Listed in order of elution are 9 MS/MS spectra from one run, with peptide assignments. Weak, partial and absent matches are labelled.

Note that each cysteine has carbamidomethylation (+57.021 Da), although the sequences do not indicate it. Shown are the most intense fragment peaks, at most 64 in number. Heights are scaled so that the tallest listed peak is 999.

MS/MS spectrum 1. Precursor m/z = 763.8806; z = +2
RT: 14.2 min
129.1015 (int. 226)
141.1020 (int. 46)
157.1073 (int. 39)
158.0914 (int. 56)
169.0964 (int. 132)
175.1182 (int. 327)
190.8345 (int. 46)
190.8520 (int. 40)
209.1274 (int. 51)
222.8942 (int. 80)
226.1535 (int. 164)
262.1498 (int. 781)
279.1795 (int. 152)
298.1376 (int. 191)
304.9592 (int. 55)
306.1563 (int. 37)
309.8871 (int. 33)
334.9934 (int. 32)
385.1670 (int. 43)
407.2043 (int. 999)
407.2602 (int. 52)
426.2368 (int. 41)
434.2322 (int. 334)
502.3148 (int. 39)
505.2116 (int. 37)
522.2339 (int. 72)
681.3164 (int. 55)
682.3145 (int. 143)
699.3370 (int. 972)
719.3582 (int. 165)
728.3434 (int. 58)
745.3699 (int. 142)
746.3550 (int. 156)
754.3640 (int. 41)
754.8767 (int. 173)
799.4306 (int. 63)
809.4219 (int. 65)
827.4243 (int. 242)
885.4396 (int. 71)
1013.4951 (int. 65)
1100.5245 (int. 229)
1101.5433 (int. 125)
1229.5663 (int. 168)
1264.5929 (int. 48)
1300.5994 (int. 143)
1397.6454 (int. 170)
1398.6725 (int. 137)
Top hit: KPAESGASVPPQDSR at M+1
Confidence: 0.99
Observed mass: 1525.747 Da (M+1 peak); Order taken from the database: G6-A7, P10-D13
Fragment assignments: y1 (175.1182), y2 (262.1498), y6 (699.3370), y8 (885.4396), y10 (1013.4951), y11 (1100.5245), y12 (1229.5663), y13 (1300.5994), y14 (1397.6454), b2 (226.1535), b4 (426.2368), b8 (728.3434), b9 (827.4243), b13 (1264.5929), y1-H2O (157.1073), y1-NH3 (158.0914), y6-H2O (681.3164), y6-NH3 (682.3145), b2-NH3 (209.1274), b3-H2O (279.1795), b9-H2O (809.4219), a9 (799.4306), precursor-H2O^2 (754.3640), precursor-NH3^2 (754.8767), int. PA-CO (141.1020), int. PA (169.0964), int. PAE (298.1376), int. PAES (385.1670)

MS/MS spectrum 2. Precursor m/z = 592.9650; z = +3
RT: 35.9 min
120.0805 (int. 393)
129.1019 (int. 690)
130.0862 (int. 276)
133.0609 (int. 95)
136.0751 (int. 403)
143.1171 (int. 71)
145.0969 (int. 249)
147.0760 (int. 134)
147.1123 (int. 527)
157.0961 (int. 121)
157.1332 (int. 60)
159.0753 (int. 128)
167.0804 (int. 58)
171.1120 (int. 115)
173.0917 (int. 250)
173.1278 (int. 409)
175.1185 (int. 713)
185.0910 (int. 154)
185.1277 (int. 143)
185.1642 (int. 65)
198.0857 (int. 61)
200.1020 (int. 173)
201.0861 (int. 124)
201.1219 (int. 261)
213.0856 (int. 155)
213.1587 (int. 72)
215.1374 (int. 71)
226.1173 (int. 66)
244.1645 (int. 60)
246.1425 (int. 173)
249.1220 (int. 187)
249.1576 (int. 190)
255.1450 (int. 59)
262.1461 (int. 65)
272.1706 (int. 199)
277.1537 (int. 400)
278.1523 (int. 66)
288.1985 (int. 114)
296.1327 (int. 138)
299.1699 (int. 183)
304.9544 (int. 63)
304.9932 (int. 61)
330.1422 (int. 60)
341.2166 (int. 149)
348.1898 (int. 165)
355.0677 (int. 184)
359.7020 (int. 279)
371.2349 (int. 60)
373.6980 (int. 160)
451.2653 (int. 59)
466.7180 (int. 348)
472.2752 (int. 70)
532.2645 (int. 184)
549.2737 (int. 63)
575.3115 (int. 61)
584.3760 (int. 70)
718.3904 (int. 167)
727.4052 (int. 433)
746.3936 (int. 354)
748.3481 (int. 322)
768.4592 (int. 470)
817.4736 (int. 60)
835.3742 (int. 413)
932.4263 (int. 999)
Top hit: SLLHGTHVPSSEEIDR
Confidence: 0.99
Observed mass: 1775.873 Da; Peptide ends: one end was not made by the enzyme; Order taken from the database: S1-L2, L3-H4, G5-H7, S11-E12, E13-D15
Fragment assignments: y1 (175.1185), y4 (532.2645), y6 (748.3481), y7 (835.3742), y8 (932.4263), y8^2 (466.7180), b2 (201.1219), b4 (451.2653), b7 (746.3936), b7^2 (373.6980), a2 (173.1278), int. HGT (296.1327)

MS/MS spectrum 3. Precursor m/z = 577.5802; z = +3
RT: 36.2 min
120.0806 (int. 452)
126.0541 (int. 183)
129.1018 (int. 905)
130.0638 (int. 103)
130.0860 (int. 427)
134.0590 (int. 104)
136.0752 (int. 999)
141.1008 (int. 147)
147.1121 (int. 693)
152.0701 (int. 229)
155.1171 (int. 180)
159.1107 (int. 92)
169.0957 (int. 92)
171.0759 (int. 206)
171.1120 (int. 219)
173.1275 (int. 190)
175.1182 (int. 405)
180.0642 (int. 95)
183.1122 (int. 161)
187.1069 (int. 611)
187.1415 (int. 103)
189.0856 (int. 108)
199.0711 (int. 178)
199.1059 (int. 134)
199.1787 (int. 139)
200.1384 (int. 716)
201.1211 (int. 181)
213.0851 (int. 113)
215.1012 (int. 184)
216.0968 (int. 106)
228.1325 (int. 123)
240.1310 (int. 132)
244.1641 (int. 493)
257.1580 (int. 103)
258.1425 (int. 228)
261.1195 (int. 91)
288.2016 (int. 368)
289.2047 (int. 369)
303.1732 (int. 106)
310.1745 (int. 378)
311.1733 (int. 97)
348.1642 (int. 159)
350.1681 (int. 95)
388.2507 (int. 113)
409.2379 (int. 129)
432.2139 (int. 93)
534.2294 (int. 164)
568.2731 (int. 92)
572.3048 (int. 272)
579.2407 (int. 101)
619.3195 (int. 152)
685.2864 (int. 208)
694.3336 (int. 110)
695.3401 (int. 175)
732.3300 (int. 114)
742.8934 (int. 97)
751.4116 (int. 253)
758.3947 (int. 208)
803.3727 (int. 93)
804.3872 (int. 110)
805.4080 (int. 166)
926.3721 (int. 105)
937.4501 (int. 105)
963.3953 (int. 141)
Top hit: YPTPN[Deamidated]GHCANWEAGR
Confidence: 0.80
Observed mass: 1729.719 Da
Fragment assignments: y1 (175.1182), y3 (303.1732), y4 (432.2139), y6 (732.3300), y7 (803.3727), y8 (963.3953), y10^2 (579.2407), b2 (261.1195), imm Y (136.0752)

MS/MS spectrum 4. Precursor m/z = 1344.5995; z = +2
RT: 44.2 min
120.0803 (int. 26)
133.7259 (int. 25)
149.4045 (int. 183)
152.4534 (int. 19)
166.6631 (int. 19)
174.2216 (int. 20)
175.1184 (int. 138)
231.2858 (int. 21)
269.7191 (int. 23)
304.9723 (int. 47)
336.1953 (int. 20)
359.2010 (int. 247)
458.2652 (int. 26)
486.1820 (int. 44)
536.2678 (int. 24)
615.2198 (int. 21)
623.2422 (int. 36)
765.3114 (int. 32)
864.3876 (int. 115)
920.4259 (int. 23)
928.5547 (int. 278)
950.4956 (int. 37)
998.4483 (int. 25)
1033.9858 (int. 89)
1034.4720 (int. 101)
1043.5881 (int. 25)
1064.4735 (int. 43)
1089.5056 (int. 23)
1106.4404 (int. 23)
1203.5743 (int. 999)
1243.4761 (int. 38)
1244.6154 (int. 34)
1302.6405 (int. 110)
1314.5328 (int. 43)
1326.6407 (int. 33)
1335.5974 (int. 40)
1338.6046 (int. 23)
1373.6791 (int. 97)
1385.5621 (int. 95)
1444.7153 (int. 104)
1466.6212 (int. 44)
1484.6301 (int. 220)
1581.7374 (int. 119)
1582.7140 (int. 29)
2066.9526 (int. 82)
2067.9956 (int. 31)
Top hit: ESGFAEPGESDHAAVPGGSQSTMVPSR at M+1
Confidence: 0.90
Observed mass: 2687.184 Da (M+1 peak); Order taken from the database: E1-E6, P7-D11, P16-M23, P25-S26
Fragment assignments: y1 (175.1184), y3 (359.2010), y4 (458.2652), y12 (1203.5743), y13 (1302.6405), y14 (1373.6791), y15 (1444.7153), y21 (2066.9526), y21^2 (1033.9858), b11 (1106.4404), b12 (1243.4761), b13 (1314.5328), b14 (1385.5621), b15 (1484.6301), y11-NH3 (1089.5056), b15-H2O (1466.6212), precursor-NH3^2 (1335.5974), int. PGESD (486.1820), int. PGESDH (623.2422), imm F (120.0803)

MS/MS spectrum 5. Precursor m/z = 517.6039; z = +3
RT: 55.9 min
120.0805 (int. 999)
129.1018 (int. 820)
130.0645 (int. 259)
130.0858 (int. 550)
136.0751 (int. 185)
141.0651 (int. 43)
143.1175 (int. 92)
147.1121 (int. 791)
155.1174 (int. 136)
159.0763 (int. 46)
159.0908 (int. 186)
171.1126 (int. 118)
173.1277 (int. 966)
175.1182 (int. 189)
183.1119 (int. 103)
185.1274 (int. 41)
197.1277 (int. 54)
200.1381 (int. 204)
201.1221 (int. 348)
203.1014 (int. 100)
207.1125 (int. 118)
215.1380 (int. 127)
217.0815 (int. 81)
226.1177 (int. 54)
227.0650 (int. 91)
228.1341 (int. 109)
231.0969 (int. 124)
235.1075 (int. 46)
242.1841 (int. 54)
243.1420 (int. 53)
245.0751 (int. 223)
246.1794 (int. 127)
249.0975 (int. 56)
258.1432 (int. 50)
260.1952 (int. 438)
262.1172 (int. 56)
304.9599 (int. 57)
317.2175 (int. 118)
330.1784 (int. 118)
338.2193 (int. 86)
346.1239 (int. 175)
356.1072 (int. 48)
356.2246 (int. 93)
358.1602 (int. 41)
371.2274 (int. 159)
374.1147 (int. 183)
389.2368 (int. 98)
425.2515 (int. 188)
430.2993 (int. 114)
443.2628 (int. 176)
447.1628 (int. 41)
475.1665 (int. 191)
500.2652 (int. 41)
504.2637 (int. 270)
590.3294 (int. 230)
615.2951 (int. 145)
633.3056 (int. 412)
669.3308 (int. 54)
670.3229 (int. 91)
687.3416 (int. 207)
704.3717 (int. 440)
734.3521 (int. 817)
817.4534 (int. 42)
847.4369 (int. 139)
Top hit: KNLSFNITEDELK
Confidence: 0.99
Observed mass: 1549.790 Da; Peptide ends: one end was not made by the enzyme; Order taken from the database: K1-N2
Fragment assignments: y1 (147.1121), y2 (260.1952), y3 (389.2368), y4 (504.2637), y5 (633.3056), y6 (734.3521), y7 (847.4369), b2 (243.1420), b3 (356.2246), b4 (443.2628), b5 (590.3294), b6 (704.3717), b7 (817.4534), y1-H2O (129.1018), y1-NH3 (130.0858), y2-H2O (242.1841), y3-H2O (371.2274), y5-H2O (615.2951), b2-NH3 (226.1177), b3-H2O (338.2193), b4-H2O (425.2515), b6-NH3 (687.3416), int. LS-CO (173.1277), int. LS-H2O (183.1119), int. IT-H2O (197.1277), int. NL-CO (200.1381), int. LS (201.1221), int. TE-CO (203.1014), int. SF-CO (207.1125), int. IT (215.1380), int. ED-CO (217.0815), int. ED-H2O (227.0650), int. NL (228.1341), int. TE (231.0969), int. SF (235.1075), int. ED (245.0751), int. FN (262.1172), int. TED (346.1239), int. EDE-H2O (356.1072), int. DEL (358.1602), int. EDE (374.1147), int. TEDE (475.1665), imm F (120.0805)

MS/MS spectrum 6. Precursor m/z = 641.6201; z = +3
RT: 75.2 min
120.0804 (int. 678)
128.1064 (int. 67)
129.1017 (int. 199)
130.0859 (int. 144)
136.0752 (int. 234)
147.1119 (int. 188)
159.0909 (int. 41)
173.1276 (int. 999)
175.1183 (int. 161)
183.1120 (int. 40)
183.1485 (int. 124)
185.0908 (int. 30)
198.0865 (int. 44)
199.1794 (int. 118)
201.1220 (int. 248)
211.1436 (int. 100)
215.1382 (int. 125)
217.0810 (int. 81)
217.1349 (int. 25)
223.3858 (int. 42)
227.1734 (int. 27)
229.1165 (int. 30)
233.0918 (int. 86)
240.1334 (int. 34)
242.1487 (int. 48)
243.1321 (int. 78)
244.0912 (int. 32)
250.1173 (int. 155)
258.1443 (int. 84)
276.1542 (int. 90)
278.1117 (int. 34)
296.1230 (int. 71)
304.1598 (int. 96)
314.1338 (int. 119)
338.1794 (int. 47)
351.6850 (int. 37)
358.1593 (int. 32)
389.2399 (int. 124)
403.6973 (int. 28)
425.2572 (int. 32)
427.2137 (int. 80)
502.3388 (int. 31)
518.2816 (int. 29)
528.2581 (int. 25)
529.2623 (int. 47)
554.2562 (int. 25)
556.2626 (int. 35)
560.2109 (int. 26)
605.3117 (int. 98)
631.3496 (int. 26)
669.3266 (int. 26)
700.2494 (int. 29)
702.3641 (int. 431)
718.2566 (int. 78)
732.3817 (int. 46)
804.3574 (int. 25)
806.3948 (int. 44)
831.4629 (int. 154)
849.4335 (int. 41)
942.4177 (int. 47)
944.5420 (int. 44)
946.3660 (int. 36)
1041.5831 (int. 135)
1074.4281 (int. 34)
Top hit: SINYSELDQFPSELEK with an aluminium ion in place of three protons (+23.958 Da); the site is not settled
Confidence: 0.90
Observed mass: 1921.838 Da
Fragment assignments: y1 (147.1119), y2 (276.1542), y3 (389.2399), y4 (518.2816), y5 (605.3117), y6 (702.3641), y6^2 (351.6850), y7 (849.4335), b2 (201.1220), b6 (718.2566), b8 (946.3660), b9 (1074.4281), y1-H2O (129.1017), y1-NH3 (130.0859), y2-H2O (258.1443), b2-H2O (183.1120), b6-H2O (700.2494), a2 (173.1276), int. PS (185.0908), int. EL-CO (215.1382), int. SE (217.0810), int. LD (229.1165), int. EL (243.1321), int. DQ (244.0912), int. NY-CO (250.1173), int. NY (278.1117), int. PSE-H2O (296.1230), int. PSE (314.1338), int. PSEL (427.2137), int. PSELE (556.2626), imm F (120.0804), imm Y (136.0752)

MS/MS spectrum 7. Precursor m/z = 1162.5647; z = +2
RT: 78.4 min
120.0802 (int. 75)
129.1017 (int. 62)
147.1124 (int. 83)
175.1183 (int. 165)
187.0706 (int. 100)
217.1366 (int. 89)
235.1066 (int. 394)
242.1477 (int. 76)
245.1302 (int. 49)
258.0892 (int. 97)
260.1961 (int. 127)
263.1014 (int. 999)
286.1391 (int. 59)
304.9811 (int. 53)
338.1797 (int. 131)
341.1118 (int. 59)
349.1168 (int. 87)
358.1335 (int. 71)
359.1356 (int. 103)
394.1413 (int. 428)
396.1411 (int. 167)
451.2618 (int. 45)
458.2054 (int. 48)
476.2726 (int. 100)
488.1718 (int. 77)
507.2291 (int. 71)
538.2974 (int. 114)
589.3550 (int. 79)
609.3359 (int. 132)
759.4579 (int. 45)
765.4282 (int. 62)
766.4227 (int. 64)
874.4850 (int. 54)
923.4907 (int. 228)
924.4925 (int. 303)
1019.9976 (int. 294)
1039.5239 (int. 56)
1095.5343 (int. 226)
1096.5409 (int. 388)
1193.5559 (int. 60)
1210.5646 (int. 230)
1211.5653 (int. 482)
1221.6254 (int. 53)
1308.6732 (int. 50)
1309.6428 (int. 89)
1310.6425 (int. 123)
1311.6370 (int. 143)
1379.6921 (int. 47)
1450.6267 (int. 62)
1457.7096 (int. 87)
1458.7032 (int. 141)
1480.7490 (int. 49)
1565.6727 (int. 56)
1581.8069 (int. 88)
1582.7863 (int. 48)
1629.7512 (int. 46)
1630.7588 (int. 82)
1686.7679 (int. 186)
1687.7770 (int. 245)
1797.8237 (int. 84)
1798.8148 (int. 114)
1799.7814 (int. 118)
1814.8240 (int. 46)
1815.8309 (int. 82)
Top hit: GEVPCTVTTASPLDDAVLSELK plus a sodium ion in place of a proton (+21.982 Da), site not determined
Confidence: 0.90
Observed mass: 2323.115 Da
Fragment assignments: y1 (147.1124), y2 (260.1961), y4 (476.2726), y5 (589.3550), y7 (759.4579), y8 (874.4850), y11 (1221.6254), y12 (1308.6732), y13 (1379.6921), y14 (1480.7490), y15 (1581.8069), y19^2 (1019.9976), b2 (187.0706), b3 (286.1391), b15 (1565.6727), y1-H2O (129.1017)

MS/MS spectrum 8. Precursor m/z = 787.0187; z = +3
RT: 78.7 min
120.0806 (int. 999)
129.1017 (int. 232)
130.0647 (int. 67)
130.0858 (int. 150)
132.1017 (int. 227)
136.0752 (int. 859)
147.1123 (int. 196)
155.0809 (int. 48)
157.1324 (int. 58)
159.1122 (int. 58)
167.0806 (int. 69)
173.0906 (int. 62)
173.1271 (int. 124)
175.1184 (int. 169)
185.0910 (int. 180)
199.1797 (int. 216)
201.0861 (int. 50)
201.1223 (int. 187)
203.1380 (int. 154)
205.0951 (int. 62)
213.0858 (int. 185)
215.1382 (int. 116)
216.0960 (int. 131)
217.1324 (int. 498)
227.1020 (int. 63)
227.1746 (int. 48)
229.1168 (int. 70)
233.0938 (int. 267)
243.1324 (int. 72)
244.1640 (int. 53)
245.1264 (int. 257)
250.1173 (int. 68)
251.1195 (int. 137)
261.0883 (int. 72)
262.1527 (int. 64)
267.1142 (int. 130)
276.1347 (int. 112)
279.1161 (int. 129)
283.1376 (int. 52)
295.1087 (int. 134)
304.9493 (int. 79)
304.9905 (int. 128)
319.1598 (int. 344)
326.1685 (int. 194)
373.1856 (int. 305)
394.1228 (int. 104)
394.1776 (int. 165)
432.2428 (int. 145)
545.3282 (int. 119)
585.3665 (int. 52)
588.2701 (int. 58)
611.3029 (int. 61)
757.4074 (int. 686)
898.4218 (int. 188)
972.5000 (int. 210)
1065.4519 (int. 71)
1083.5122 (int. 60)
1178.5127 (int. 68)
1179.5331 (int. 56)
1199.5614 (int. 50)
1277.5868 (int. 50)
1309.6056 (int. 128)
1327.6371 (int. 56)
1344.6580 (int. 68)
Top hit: EMYDDGVGFPFQSQPDLIGDK at M+1
Confidence: 0.90
Observed mass: 2358.034 Da (M+1 peak); Order taken from the database: E1-M2, Y3-F9, P10-Q12, S13-Q14, P15-D16, G19-D20
Fragment assignments: y1 (147.1123), y3 (319.1598), y4 (432.2428), y5 (545.3282), y7 (757.4074), y9 (972.5000), y12 (1344.6580), b2 (261.0883), y1-H2O (129.1017), y1-NH3 (130.0858), y12-NH3 (1327.6371), a2 (233.0938), precursor^2 (1179.5331), int. PD-CO (185.0910), int. LI-CO (199.1797), int. DL-CO (201.1223), int. GF (205.0951), int. PD (213.0858), int. QS (216.0960), int. FP-CO (217.1324), int. LI (227.1746), int. DL (229.1168), int. FP (245.1264), int. MY-CO (267.1142), int. FQ (276.1347), int. MY (295.1087), int. PDL (326.1685), int. PFQ (373.1856), int. YDD (394.1228), int. PDLIGD (611.3029), imm F (120.0806), imm Y (136.0752)

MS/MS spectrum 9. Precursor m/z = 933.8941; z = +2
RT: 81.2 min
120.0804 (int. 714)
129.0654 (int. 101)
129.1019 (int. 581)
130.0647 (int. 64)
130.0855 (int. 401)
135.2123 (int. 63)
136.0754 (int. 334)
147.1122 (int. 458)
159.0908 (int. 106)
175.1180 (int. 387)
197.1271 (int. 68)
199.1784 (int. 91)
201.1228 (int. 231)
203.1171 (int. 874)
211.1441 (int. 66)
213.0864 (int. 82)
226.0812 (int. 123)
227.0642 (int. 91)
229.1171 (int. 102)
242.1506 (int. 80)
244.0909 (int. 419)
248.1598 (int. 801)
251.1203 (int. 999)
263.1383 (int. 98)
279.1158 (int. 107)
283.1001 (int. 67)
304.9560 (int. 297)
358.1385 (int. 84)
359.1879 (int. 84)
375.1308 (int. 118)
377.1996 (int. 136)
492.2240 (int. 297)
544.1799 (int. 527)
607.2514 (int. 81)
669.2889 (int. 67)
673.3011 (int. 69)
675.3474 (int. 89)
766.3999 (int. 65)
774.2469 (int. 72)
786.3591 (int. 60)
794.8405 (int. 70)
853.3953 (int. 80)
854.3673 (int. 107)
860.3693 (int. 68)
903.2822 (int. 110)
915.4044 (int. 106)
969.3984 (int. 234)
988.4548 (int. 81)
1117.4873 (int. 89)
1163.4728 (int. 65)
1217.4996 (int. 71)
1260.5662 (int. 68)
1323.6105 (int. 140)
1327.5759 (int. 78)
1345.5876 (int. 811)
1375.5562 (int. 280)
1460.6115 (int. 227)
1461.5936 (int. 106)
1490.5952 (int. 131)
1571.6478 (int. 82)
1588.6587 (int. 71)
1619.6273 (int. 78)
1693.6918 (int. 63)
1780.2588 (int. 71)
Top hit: FMQDPMEIFVDDETK with a sodium ion in place of a proton (+21.982 Da) (unlocalised)
Confidence: 0.90
Observed mass: 1865.774 Da
Fragment assignments: y1 (147.1122), y2 (248.1598), y3 (377.1996), y4 (492.2240), y5 (607.2514), y7 (853.3953), y9 (1117.4873), y11 (1345.5876), y11^2 (673.3011), y12 (1460.6115), y13 (1588.6587), y13^2 (794.8405), y14^2 (860.3693), b2 (279.1158), b11 (1375.5562), b12 (1490.5952), b13 (1619.6273), y1-H2O (129.1019), y1-NH3 (130.0855), y3-H2O (359.1879), y11-H2O (1327.5759), y13-NH3 (1571.6478), a2 (251.1203), int. DP (213.0864), int. QD (244.0909), int. MQD (375.1308), imm F (120.0804)

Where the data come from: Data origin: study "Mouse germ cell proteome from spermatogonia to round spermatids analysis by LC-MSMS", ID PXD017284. The specimen is from Mus musculus. Experimental condition: material: male germ cells; fraction: fraction 1. Protease for the digest: trypsin. Precursors were fragmented using HCD; instrument: Q Exactive HF.